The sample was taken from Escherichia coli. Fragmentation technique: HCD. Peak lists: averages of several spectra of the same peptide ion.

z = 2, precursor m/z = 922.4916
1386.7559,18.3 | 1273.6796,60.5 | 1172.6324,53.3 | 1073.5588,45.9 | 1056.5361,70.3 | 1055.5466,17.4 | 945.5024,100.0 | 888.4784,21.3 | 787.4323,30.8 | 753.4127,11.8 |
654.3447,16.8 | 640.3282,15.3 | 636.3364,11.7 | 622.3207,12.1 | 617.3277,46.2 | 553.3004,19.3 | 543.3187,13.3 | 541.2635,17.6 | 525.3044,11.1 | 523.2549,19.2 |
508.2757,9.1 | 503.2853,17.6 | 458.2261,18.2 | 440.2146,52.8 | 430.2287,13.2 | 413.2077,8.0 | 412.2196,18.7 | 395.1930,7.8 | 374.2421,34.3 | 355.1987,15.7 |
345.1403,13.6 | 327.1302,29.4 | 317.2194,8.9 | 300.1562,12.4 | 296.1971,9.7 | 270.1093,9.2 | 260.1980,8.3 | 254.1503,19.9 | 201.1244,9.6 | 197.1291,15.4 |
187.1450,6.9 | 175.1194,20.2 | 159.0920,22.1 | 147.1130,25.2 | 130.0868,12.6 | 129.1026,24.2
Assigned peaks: 147.1130 (y1 +K), 260.1980 (y2 +L), 317.2194 (y3 +G), 374.2421 (y4 +G), 503.2853 (y5 +E), 617.3277 (y6 +N), 787.4323 (y8 +GI), 888.4784 (y9 +T), 945.5024 (y10 +G), 1073.5588 (y11 +Q), 1172.6324 (y12 +V), 1273.6796 (y13 +T), 1386.7559 (y14 +L), 300.1562 (b3 +IGE), 458.2261 (b5 +GT), 129.1026 (y1-H2O), 130.0868 (y1-NH3), 1055.5466 (y11-H2O), 1056.5361 (y11-NH3), 440.2146 (b5-H2O), 553.3004 (b6-H2O), 654.3447 (b7-H2O), 753.4127 (b8-H2O), 430.2287 (a5), 201.1244 (TV internal), 345.1403 (GEGT internal)
Best match: IGEGTLTVQGTGINEGGLK - very strong, 99%
Calculated monoisotopic mass: 1842.9687 Da; Bond coverage: 14 of 18; Residues whose order the peaks leave open: I1-E3, G4-T5, G12-I13